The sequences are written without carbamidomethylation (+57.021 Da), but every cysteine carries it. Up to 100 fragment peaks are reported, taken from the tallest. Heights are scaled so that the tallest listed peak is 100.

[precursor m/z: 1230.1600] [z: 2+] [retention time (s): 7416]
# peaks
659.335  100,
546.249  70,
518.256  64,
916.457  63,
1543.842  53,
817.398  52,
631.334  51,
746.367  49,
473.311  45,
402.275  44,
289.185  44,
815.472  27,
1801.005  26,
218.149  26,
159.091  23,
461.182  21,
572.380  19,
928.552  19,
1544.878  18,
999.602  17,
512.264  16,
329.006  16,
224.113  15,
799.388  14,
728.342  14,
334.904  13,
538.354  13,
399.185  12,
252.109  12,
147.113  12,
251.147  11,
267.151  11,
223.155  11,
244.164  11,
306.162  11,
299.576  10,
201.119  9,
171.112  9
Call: FFNHLSAVSESIQALGWVALAAK
Confidence: 99%
Elemental formula: C115H175N29O31; Error: +1.9 ppm; Explained intensity: 86%; Backbone bonds with an ion: 14 of 22; Taxon: Rattus norvegicus; Measured neutral mass: 2458.305 Da
Annotated peaks: y1 = 147.113 | y2 = 218.149 | y3 = 289.185 | y4 = 402.275 | y5 = 473.311 | y6 = 572.380 | y8 = 815.472 | y9 = 928.552 | y10 = 999.602 | y15 = 1543.842 | y18 = 1801.005 | b4 = 546.249 | b5 = 659.335 | b6 = 746.367 | b7 = 817.398 | b8 = 916.457 | y2-NH3 = 201.119 | b6-H2O = 728.342 | b7-H2O = 799.388 | a2 = 267.151 | a4 = 518.256 | a5 = 631.334 | internal AV = 171.112 | internal NH-CO = 224.113 | internal NH = 252.109 | internal FNHL = 512.264 | imm W = 159.091

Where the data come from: The specimen is from Rattus norvegicus. The study asks how sympathetic neurons affect cardiomyocyte network dynamics and conduction, using neonatal rat cardiomyocyte monocultures and sympathetic stellate neuron–cardiomyocyte co-cultures. Label-free proteomics compared co-cultures with myocyte monocultures. Only the co-culture runs are in this set. The digest was prepared with trypsin. Instrument for these spectra: Q Exactive.